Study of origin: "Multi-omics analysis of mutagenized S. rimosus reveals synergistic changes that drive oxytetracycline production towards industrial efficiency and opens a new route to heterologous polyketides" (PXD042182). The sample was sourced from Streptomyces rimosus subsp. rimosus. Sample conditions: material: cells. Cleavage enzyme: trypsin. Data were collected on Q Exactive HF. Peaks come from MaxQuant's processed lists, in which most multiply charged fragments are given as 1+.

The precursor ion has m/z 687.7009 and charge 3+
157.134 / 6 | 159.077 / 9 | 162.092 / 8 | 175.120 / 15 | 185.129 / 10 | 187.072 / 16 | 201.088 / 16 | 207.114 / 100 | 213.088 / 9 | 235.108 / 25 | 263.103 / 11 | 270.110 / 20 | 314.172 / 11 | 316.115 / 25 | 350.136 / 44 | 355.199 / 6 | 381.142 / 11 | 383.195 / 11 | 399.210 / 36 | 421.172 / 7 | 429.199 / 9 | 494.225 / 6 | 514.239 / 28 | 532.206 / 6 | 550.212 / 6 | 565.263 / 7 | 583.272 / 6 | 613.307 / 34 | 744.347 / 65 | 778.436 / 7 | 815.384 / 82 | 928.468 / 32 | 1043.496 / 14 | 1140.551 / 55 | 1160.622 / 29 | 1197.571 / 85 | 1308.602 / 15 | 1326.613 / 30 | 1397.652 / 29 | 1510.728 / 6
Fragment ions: 175.120 y1, 778.436 y8, 1160.622 y12
Suggested sequence: M(+15.99)GQLASLALPGLDGPVHAAAR (low, 60%) / ADTDLVRRVNQVLENYR (very low, 5%)
More than one peptide fits the precursor and some of the fragments.